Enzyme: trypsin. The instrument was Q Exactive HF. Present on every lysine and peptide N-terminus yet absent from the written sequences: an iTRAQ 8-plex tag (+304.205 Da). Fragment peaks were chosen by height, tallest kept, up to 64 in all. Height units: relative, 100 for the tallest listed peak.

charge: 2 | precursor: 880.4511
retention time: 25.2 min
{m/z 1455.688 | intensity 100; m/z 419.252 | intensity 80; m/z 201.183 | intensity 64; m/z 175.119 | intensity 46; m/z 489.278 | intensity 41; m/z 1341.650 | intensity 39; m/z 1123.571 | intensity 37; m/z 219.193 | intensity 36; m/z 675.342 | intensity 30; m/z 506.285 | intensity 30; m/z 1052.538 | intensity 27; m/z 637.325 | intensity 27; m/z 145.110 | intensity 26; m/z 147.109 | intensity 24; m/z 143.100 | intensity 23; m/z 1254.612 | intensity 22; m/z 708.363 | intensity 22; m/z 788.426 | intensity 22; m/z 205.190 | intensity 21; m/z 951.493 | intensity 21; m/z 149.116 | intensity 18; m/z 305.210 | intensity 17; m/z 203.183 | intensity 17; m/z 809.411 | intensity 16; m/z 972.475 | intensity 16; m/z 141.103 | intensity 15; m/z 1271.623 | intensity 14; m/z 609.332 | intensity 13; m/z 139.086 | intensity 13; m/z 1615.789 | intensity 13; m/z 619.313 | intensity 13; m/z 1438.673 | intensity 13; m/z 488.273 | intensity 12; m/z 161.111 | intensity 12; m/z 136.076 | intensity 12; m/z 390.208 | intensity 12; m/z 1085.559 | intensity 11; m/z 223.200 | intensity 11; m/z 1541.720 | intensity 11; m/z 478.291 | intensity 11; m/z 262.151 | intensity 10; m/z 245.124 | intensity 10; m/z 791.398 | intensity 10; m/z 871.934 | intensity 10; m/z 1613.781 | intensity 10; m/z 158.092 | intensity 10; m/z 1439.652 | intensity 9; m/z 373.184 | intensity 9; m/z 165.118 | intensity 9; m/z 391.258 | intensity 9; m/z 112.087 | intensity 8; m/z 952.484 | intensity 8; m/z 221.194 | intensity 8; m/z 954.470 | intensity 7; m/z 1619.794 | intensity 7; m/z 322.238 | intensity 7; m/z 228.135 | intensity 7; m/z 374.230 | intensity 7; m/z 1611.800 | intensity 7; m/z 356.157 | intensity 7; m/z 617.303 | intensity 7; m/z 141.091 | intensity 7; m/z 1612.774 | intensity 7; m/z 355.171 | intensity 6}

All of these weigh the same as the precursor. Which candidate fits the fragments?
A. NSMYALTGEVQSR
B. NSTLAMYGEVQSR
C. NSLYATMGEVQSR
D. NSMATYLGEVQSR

Result: D, NSMATYLGEVQSR.

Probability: 99%
Ion assignments:
- 419.25: b1
- 175.12: y1
- 489.28: y4
- 1341.65: y12
- 1123.57: y10
- 675.34: y6
- 506.29: b2
- 1052.54: y9
- 637.33: b3
- 1254.61: y11
- 708.36: b4
- 788.43: y7
- 951.49: y8
- 305.21: cleaved tag
- 809.41: b5
- 972.48: b6
- 1271.62: b9
- 609.33: a3
- 619.31: b3-H2O
- 488.27: b2-H2O
- 136.08: imm(Y)
- 390.21: y3
- 1085.56: b7
- 478.29: a2
- 262.15: y2
- 245.12: y2-NH3
- 791.40: b5-H2O
- 871.93: parent-NH3++
- 158.09: y1-NH3
- 373.18: y3-NH3
- 391.26: a1
- 112.09: imm(R-NH3)
- 954.47: b6-H2O
- 228.14: internal VQ